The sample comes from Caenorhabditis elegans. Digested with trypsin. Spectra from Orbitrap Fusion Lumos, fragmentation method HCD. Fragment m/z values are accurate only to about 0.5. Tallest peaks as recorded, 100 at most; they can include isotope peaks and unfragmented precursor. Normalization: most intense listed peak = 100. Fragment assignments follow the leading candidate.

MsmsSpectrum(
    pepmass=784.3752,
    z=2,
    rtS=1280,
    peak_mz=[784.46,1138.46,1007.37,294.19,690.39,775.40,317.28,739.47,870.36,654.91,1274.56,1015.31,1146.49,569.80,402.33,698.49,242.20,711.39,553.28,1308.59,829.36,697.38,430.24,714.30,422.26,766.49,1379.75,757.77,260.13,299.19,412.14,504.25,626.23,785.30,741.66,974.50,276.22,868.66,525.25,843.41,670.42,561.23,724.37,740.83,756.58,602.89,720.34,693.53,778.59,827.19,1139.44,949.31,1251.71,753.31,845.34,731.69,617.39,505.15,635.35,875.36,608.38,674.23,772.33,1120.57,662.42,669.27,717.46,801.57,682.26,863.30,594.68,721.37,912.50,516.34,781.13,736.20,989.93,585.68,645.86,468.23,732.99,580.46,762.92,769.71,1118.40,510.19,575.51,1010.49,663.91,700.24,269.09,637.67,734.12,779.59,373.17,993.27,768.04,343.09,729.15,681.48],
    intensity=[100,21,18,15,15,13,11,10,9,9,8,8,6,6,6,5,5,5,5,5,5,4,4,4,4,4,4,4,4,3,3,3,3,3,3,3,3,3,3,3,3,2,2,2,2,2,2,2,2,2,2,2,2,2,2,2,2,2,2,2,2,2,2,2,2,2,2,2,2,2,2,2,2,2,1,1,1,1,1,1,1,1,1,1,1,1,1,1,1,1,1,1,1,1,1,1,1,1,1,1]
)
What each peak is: 294.19 [y2 +FK], 422.26 [y3 +K], 553.28 [y4 +M], 682.26 [y5 +E], 739.47 [y6 +G], 870.36 [y7 +M], 1007.37 [y8 +H], 504.25 [y8++], 1138.46 [y9 +M], 569.80 [y9++], 1251.71 [y10 +I], 626.23 [y10++], 1308.59 [y11 +G], 654.91 [y11++], 1379.75 [y12 +A], 690.39 [y12++], 740.83 [y13++ +T], 260.13 [b3 +STA], 317.28 [b4 +G], 430.24 [b5 +I], 561.23 [b6 +M], 829.36 [b8 +HM], 1015.31 [b10 +GE], 1146.49 [b11 +M], 1274.56 [b12 +K], 711.39 [b13++ +F], 276.22 [y2-H2O], 1120.57 [y9-H2O], 242.20 [b3-H2O], 299.19 [b4-H2O], 412.14 [b5-H2O], 775.40 [precursor-H2O++], 1139.44 [y9 isotope]
Putative peptide: STAGIMHMGEMKFK
How sure: 99%
Mods: none
Monoisotopic mass: 1566.7357 Da
Precursor error: +0.1 ppm
Matched intensity: 49%
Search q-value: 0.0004
Precursor neutral mass: 1566.736 Da
Order not shown by the fragments: none